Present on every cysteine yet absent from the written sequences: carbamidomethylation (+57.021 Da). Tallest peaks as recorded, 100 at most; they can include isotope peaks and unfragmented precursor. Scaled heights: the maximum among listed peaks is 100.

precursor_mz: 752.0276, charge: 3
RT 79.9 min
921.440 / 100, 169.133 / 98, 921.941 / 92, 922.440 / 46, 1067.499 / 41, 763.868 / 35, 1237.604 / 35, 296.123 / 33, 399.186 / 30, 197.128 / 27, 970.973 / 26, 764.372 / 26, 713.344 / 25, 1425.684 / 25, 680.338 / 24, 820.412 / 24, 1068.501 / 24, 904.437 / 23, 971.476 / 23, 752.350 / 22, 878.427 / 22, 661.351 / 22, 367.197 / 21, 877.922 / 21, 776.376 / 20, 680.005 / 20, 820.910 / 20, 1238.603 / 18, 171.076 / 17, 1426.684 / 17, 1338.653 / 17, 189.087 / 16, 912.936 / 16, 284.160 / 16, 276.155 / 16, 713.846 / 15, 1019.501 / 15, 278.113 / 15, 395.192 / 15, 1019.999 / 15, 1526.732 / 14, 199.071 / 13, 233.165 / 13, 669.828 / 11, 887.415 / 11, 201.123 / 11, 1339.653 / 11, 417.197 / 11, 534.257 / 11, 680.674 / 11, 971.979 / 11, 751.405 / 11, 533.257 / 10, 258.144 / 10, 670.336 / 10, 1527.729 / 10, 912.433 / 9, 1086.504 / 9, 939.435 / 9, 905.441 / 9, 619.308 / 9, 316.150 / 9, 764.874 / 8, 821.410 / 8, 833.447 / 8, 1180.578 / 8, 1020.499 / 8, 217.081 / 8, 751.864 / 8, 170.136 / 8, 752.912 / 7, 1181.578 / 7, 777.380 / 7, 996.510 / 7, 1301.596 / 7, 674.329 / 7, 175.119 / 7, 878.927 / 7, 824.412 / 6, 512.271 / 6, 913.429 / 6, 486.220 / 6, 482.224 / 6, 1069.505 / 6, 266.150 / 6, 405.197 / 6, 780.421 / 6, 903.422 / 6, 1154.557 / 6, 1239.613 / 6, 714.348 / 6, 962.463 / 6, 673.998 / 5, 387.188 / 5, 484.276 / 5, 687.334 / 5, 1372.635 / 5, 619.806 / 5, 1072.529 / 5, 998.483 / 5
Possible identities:
1) ESPVSDLTSTGLYQDKQEEK (99%)
Elemental formula: C95H152N24O39
Monoisotopic mass: 2253.0649 Da
Matched intensity: 85%
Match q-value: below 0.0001
Protein match: Microtubule-associated protein 1B (Map1b, P14873)
Protein's organism: Mus musculus
Order not fixed by the main ion series: E1-S2, E19-K20
Marked peaks: 169.133 int PV-CO, 170.136 int PV-CO isotope, 189.087 a2, 197.128 int PV, 199.071 b2-H2O, 217.081 b2, 258.144 y2-H2O, 266.150 int SPV-H2O, 276.155 y2, 284.160 int SPV, 296.123 b3-H2O, 316.150 int SDL, 387.188 y3-H2O, 395.192 b4-H2O, 399.186 int PVSD, 405.197 y3, 417.197 int SDLT, 482.224 b5-H2O, 512.271 int PVSDL, 533.257 y4, 534.257 y8++, 619.308 y10++, 619.806 y10++ isotope, 661.351 y5, 669.828 y11++, 670.336 y11++ isotope, 680.005 y18+++, 680.338 y18+++ isotope, 680.674 y18+++ 2nd isotope, 713.344 y12++, 713.846 y12++ isotope, 714.348 y12++ 2nd isotope, 763.868 y13++, 764.372 y13++ isotope, 764.874 y13++ 2nd isotope, 776.376 y6, 777.380 y6 isotope, 820.412 y14++, 820.910 y14++ isotope, 821.410 y14++ 2nd isotope, 877.922 y15++, 878.427 y15++ isotope, 878.927 y15++ 2nd isotope, 887.415 y7-NH3, 904.437 y7, 905.441 y7 isotope, 912.433 y16-H2O++, 912.936 y16-H2O++ isotope, 921.440 y16++, 921.941 y16++ isotope, 922.440 y16++ 2nd isotope, 962.463 y17-NH3++, 970.973 y17++, 971.476 y17++ isotope, 971.979 y17++ 2nd isotope, 1019.501 y18++, 1019.999 y18++ isotope, 1020.499 y18++ 2nd isotope, 1067.499 y8, 1068.501 y8 isotope, 1069.505 y8 2nd isotope, 1180.578 y9, 1181.578 y9 isotope, 1237.604 y10, 1238.603 y10 isotope, 1239.613 y10 2nd isotope, 1338.653 y11, 1339.653 y11 isotope, 1425.684 y12, 1426.684 y12 isotope, 1526.732 y13, 1527.729 y13 isotope

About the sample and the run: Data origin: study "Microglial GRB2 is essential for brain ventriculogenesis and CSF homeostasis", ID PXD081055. Taxon: Mus musculus. Recorded for this sample: material: whole brain; genotype: microglia-specific Grb2 knockout (Cx3cr1-Cre Grb2 fl/fl); health: hydrocephalus. Digested with trypsin. Fragmentation by HCD; spectra measured on Q Exactive Plus.